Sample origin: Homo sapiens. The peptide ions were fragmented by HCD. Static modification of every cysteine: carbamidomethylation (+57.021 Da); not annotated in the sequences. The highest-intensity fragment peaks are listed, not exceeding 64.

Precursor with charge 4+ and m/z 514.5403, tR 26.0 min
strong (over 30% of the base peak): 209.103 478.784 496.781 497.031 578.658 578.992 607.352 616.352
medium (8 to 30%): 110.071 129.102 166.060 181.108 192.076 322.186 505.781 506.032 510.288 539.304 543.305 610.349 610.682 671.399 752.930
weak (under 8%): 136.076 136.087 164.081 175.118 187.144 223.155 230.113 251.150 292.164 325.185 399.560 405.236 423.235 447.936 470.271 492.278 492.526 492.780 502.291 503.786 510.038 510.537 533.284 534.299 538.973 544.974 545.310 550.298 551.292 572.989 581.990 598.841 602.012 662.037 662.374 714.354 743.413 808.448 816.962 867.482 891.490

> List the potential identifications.
- AHLTQYKKEPVTTRQVR - 0.99

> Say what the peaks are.
175.118 = y1 | 478.784 = y8++ | 543.305 = y9++ | 607.352 = y10++ | 405.236 = y10+++ | 671.399 = y11++ | 447.936 = y11+++ | 752.930 = y12++ | 502.291 = y12+++ | 816.962 = y13++ | 544.974 = y13+++ | 867.482 = y14++ | 578.658 = y14+++ | 616.352 = y15+++ | 662.037 = y16+++ | 496.781 = y16++++ | 209.103 = b2 | 322.186 = b3 | 423.235 = b4 | 551.292 = b5 | 714.354 = b6 | 550.298 = b9++ | 891.490 = b15++ | 743.413 = y6-NH3 | 470.271 = y8-NH3++ | 534.299 = y9-H2O++ | 598.841 = y10-NH3++ | 808.448 = y13-NH3++ | 533.284 = b5-H2O | 181.108 = a2 | 510.038 = precursor-H2O++++ | 510.288 = precursor-NH3++++ | 223.155 = int HL-CO | 230.113 = int TQ | 251.150 = int HL | 292.164 = int YK | 110.071 = immonium H | 136.076 = immonium Y | 497.031 = y16++++ isotope | 510.537 = precursor-NH3++++ isotope | 545.310 = y13+++ isotope | 578.992 = y14+++ isotope | 662.374 = y16+++ isotope